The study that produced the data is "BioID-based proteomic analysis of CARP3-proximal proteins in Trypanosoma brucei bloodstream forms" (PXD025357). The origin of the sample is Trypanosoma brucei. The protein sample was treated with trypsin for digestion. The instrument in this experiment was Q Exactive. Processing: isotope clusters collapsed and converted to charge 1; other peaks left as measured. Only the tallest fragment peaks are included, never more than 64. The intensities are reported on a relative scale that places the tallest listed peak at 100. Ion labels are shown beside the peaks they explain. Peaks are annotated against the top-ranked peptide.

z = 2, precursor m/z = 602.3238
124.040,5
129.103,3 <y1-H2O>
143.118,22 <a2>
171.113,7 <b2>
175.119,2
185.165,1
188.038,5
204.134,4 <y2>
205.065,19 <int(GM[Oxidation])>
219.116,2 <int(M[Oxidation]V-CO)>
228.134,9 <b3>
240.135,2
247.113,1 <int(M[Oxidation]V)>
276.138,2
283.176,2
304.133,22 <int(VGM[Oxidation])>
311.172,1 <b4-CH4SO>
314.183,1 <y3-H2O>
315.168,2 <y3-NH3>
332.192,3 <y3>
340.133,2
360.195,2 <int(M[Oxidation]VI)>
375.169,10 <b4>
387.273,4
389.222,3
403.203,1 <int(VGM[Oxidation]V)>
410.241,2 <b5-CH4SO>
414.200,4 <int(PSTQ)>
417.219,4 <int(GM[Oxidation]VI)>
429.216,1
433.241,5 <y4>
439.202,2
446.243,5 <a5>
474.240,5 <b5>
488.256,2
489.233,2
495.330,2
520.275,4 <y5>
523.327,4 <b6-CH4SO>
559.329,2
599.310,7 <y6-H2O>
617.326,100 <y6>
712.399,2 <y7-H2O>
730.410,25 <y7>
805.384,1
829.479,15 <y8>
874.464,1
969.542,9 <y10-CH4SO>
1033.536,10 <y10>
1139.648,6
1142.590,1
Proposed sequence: AVGM[Oxidation]VIPSTQGK
Est. probability: 99%
Other contenders: none
Chemical formula: C51H90N14O17S | Calculated monoisotopic mass: 1202.6329 Da | Error: +0.1 ppm | Intensity explained: 86% | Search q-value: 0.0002